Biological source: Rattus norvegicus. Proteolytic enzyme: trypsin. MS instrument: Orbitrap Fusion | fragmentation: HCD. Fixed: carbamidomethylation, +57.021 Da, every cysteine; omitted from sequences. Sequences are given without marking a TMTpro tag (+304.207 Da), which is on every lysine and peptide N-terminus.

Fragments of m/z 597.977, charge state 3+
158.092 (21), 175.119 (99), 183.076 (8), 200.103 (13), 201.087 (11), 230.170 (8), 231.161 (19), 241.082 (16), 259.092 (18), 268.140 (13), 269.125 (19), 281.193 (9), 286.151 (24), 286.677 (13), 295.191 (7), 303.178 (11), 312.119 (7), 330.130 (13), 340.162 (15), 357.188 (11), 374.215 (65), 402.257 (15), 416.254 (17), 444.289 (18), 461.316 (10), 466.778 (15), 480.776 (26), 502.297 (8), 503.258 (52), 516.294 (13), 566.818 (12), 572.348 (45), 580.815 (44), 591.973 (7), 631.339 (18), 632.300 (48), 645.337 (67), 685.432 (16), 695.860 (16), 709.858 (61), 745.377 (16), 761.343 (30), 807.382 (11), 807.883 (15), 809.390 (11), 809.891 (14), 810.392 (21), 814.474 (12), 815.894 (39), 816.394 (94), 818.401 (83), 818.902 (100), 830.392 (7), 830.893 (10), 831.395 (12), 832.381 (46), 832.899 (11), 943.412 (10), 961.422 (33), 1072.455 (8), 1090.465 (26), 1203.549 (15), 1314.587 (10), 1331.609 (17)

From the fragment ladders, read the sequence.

The 3+ precursor ion, m/z 597.977, has neutral mass 1790.909 Da.

The y series goes from the C-terminus, and its starting value is water plus a proton (19.018):
y1 175.119: +156.101 = R
y2 303.178: +128.059 = Q
y3 374.215: +71.037 = A
y4 503.258: +129.043 = E
y5 632.300: +129.042 = E
y6 761.343: +129.043 = E
y7 832.381: +71.038 = A
y8 961.422: +129.041 = E
y9 1090.465: +129.043 = E
y10 1203.549: +113.084 = L/I
y11 1331.609: +128.060 = Q
What is left from the last y ion to MH+: 460.31 = R with the terminal +304.21

The matching sequence is RQLEEAEEEAQR, which has a calculated mass of 1790.908 Da. The steps do not tell L from I, so the letters chosen there are not shown by the ladders.

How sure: 99%
Peak annotations: {"158.09": "y1-NH3+", "175.12": "y1+", "183.08": "internal EA-H2O", "200.10": "internal AQ", "201.09": "internal EA", "231.16": "b1++", "241.08": "internal EE-H2O", "259.09": "internal EE", "286.15": "y2-NH3+", "286.68": "b2-NH3++", "295.19": "b2++", "303.18": "y2+", "312.12": "internal EEA-H2O", "330.13": "internal EEA", "357.19": "y3-NH3+", "374.22": "y3+", "416.25": "b4++", "461.32": "b1+", "480.78": "b5++", "503.26": "y4+", "516.29": "b6++", "572.35": "b2-NH3+", "580.82": "b7++", "591.97": "precursor-H2O+++", "632.30": "y5+", "645.34": "b8++", "685.43": "b3-NH3+", "709.86": "b9++", "745.38": "b10++", "761.34": "y6+", "814.47": "b4-NH3+", "832.38": "y7+", "943.41": "y8-H2O+", "961.42": "y8+", "1072.46": "y9-H2O+", "1090.47": "y9+", "1203.55": "y10+", "1314.59": "y11-NH3+", "1331.61": "y11+"}